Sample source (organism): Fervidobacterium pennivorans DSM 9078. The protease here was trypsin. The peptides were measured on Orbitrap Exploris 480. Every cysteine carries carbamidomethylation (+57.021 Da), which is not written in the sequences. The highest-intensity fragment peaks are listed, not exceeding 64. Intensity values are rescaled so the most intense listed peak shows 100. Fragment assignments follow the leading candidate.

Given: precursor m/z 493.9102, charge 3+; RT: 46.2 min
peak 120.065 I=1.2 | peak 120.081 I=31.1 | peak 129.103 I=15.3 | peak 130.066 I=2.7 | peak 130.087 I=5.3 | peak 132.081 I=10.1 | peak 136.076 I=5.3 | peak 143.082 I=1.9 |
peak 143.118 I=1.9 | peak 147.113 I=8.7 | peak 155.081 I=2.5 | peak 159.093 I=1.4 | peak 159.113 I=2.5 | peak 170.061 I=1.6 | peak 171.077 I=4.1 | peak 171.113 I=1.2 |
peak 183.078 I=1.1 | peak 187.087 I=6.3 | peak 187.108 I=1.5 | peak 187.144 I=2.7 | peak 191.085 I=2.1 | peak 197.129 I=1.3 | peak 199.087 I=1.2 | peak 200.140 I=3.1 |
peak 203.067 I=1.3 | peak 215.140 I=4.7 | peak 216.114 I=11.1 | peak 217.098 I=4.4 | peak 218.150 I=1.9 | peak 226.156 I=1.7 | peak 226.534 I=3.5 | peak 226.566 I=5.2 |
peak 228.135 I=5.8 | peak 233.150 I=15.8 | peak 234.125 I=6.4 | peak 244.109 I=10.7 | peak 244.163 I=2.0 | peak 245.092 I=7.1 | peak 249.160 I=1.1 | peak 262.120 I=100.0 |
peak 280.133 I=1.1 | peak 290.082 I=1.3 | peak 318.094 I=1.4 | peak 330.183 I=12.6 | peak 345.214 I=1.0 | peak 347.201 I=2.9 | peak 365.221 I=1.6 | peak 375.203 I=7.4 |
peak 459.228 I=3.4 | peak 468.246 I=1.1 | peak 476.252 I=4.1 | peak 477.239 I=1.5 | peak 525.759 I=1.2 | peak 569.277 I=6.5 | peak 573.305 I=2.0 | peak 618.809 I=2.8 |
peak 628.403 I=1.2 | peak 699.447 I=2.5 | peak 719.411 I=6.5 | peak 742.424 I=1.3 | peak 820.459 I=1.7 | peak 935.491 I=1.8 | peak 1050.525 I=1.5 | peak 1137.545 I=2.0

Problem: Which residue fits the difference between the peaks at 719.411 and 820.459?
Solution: The gap comes to 101.048. The residue that fits is threonine (T), residue mass 101.048.

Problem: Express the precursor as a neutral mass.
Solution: First m/z − 1.00728, then × 3: 1478.709 Da.

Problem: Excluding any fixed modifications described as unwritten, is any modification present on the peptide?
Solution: Nope.

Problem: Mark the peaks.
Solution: [(120.08, "F immonium"), (129.10, "y1-18"), (130.09, "y1-17"), (147.11, "y1"), (159.09, "W immonium"), (200.14, "y2-18"), (216.11, "a2"), (218.15, "y2"), (244.11, "b2"), (318.09, "internal SDD"), (365.22, "y3"), (468.25, "y8^2"), (476.25, "y4-18"), (477.24, "y4-17"), (525.76, "y9^2"), (569.28, "y10^2"), (573.31, "internal PKEFA"), (618.81, "y11^2"), (719.41, "y6"), (820.46, "y7"), (935.49, "y8"), (1050.53, "y9"), (1137.55, "y10")]

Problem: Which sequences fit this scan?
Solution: GWVSDDTPKEFAK [very strong, 98%]

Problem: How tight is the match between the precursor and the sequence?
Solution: The calculated m/z equals 493.9087; accordingly, the error equals +3.1 ppm.

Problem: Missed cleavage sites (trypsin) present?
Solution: The chain stayed uncut after K9, which makes 1.